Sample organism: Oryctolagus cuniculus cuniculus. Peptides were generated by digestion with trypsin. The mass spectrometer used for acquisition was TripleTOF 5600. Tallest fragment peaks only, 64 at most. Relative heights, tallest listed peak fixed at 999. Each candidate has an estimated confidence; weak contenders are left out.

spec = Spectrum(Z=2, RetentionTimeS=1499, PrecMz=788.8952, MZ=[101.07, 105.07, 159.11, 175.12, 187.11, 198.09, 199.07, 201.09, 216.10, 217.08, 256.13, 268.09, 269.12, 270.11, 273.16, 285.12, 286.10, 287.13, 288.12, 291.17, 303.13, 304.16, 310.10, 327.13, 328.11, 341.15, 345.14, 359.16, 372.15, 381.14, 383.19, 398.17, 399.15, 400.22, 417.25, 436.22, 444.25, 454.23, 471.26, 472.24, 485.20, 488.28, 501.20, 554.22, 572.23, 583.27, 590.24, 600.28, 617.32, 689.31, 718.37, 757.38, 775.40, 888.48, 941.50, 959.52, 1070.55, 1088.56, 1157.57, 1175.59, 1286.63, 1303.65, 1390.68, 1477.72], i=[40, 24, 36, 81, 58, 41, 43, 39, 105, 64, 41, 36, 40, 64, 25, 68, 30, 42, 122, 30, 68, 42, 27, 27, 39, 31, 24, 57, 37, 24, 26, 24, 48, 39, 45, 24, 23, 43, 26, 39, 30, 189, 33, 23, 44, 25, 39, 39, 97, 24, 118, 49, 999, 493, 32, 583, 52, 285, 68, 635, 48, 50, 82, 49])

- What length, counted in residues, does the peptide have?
  Its length is 15 residues.

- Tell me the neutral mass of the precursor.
  It is 1575.776 Da, since (m/z − 1.00728) × 2 gives that value.

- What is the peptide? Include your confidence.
  1. VSSQSEAIGTEALER - 0.99

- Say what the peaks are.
  101.07 = Imm-Q, 159.11 = a2, 175.12 = y1, 187.11 = b2, 198.09 = int. SQ-H2O, 199.07 = int. SE-H2O, 201.09 = int. EA, 216.10 = int. SQ, 217.08 = int. SE, 256.13 = b3-H2O, 270.11 = int. SEA-H2O, 285.12 = int. SSQ-H2O, 287.13 = y2-NH3, 288.12 = int. SEA, 303.13 = int. SSQ, 304.16 = y2, 327.13 = int. QSE-H2O, 345.14 = int. QSE, 359.16 = int. GTEA, 400.22 = y3-NH3, 417.25 = y3, 471.26 = y4-NH3, 488.28 = y4, 617.32 = y5, 689.31 = b7, 718.37 = y6, 757.38 = y7-H2O, 775.40 = y7, 888.48 = y8, 941.50 = y9-H2O, 959.52 = y9, 1070.55 = y10-H2O, 1088.56 = y10, 1157.57 = y11-H2O, 1175.59 = y11, 1286.63 = y12-NH3, 1303.65 = y12, 1390.68 = y13, 1477.72 = y14

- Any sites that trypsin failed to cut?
  Count: 0.

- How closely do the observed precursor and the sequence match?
  m/z calculated: 788.8943. Resulting error: +1.2 ppm.